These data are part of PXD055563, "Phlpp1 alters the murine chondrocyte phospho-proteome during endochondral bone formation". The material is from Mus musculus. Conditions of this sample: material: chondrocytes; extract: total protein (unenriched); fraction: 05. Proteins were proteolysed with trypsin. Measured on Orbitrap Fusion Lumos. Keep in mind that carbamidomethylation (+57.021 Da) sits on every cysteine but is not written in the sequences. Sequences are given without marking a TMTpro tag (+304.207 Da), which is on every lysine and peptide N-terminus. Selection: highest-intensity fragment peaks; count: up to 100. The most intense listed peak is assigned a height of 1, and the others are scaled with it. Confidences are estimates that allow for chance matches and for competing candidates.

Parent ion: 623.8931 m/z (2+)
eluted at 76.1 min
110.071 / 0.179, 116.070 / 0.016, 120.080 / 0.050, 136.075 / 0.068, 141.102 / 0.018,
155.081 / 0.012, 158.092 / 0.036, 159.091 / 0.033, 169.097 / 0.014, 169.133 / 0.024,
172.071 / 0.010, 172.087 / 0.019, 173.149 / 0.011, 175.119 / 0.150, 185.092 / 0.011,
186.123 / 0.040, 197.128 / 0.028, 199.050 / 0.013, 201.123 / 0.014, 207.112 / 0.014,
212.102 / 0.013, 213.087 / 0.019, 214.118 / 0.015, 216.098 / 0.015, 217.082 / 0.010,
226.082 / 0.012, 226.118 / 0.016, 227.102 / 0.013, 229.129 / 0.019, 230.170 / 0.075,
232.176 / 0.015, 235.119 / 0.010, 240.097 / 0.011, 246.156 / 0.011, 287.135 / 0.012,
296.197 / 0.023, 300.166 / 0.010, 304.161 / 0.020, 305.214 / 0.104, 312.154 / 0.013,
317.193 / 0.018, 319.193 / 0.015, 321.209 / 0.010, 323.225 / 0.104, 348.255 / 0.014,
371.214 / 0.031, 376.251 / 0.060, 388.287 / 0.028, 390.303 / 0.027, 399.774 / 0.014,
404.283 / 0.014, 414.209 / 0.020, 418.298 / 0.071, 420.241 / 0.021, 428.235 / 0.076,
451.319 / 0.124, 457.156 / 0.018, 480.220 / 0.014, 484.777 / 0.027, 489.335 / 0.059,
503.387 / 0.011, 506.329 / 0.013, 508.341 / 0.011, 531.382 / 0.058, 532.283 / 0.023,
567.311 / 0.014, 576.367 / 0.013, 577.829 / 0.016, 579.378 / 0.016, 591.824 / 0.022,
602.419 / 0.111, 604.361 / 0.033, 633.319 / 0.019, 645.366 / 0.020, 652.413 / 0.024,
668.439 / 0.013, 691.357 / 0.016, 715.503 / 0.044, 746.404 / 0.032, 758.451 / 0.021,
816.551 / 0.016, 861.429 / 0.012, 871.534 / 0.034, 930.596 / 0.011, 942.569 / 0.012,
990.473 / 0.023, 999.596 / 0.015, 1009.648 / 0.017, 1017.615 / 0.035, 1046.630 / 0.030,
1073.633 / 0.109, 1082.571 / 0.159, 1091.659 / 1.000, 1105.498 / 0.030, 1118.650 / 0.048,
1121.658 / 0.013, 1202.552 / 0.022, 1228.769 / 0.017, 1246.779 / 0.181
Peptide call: ALLITNAAR (almost certain)
Mods: only the fixed ones
Share of listed intensity explained: 23%
Backbone bonds with an ion: 8 of 8
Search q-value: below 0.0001
From protein: Multidrug resistance-associated protein 1 (Abcc1, O35379)
Order not fixed by the main ion series: none
Annotated peaks: y1-NH3 = 158.092 | y1 = 175.119 | y2-NH3 = 229.129 | y2 = 246.156 | y3-NH3 = 300.166 | intact tag = 305.214 | y3 = 317.193 | a1 = 348.255 | y7-NH3++ = 371.214 | b1 = 376.251 | y4-NH3 = 414.209 | b2 = 489.335 | y5 = 532.283 | b3 = 602.419 | y6 = 645.366 | b4 = 715.503 | y7 = 758.451 | b5 = 816.551 | y8 = 871.534 | b6 = 930.596 | precursor = 1246.779
Further peaks fit a co-eluting peptide: LIHPDEDISLEER, charge 3, m/z 624.00; its peaks: y2 = 304.161 | b2 = 531.382 | y5 = 633.319 | b3 = 668.439 | y6 = 746.404 | y7 = 861.429 | y8 = 990.473 | y9 = 1105.498 | y10 = 1202.552